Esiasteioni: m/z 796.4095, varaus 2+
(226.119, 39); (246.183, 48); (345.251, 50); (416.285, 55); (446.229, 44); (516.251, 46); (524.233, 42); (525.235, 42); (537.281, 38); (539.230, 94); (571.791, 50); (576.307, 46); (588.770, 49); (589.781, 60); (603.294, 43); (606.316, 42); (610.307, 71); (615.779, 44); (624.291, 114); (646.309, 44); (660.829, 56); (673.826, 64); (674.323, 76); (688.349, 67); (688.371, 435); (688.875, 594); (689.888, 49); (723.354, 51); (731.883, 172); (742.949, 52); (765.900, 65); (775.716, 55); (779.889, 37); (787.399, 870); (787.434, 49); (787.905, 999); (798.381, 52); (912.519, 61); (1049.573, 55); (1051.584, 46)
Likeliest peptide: ESPQTHYYAVAVVK (0.99)
PTMs: none; Formula: C73H110N18O22; Precursor error: +0.2 ppm; Cleavages seen: 9 of 13
Annotated peaks:
(226.119, 39) = int(PQ); (246.183, 48) = y2; (345.251, 50) = y3; (416.285, 55) = y4; (446.229, 44) = ?; (516.251, 46) = ?; (524.233, 42) = ?; (525.235, 42) = b5-18; (537.281, 38) = ?; (539.230, 94) = b9(2+); (571.791, 50) = ?; (576.307, 46) = ?; (588.770, 49) = b10(2+); (589.781, 60) = ?; (603.294, 43) = ?; (606.316, 42) = ?; (610.307, 71) = ?; (615.779, 44) = b11-17(2+); (624.291, 114) = b11(2+); (646.309, 44) = ?; (660.829, 56) = ?; (673.826, 64) = b12(2+); (674.323, 76) = b12(2+) M+1; (688.349, 67) = ?; (688.371, 435) = y12(2+); (688.875, 594) = y12(2+) M+1; (689.888, 49) = ?; (723.354, 51) = b13(2+); (731.883, 172) = y13(2+); (742.949, 52) = ?; (765.900, 65) = ?; (775.716, 55) = ?; (779.889, 37) = ?; (787.399, 870) = precursor-18(2+); (787.434, 49) = ?; (787.905, 999) = precursor-17(2+); (798.381, 52) = ?; (912.519, 61) = y8; (1049.573, 55) = y9; (1051.584, 46) = ?

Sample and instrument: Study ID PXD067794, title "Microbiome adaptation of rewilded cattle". Species sampled: Bos taurus. The sample: material: feces; setting: rewilded free-ranging herd, forest and coastal foraging; extract: microbial cell protein, in-gel tryptic digest. The enzyme used for digestion was trypsin. Tandem mass spectra were obtained on timsTOF Pro.